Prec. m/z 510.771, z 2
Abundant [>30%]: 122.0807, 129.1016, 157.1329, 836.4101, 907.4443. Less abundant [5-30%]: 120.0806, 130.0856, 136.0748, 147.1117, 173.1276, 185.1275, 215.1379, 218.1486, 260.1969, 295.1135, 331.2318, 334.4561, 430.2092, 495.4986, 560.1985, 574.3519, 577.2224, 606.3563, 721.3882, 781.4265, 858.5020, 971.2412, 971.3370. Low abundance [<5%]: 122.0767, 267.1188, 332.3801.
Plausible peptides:
1. LADDFQALK | near certain, 99%
Mods: none | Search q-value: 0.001 | Protein: Uncharacterized protein (SS50377_15357, V6LJN6) | Protein's organism: Spironucleus salmonicida | Measured neutral mass: 1019.527 Da
Ions assigned: immonium F (120.0806) | y1-H2O+ (129.1016) | y1-NH3+ (130.0856) | y1+ (147.1117) | a2+ (157.1329) | b2+ (185.1275) | y2+ (260.1969) | y3+ (331.2318) | y5+ (606.3563) | y6+ (721.3882) | y7+ (836.4101) | y8+ (907.4443)

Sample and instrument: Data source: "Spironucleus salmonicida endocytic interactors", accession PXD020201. Origin (species): Spironucleus salmonicida. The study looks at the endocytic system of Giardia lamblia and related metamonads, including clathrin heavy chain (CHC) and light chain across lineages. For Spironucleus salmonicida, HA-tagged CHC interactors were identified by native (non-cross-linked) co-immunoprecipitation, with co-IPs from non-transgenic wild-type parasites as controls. The sample: extract: native anti-HA co-immunoprecipitation eluate. Proteins were cut into peptides with trypsin. The instrument in this experiment was Orbitrap Fusion Lumos.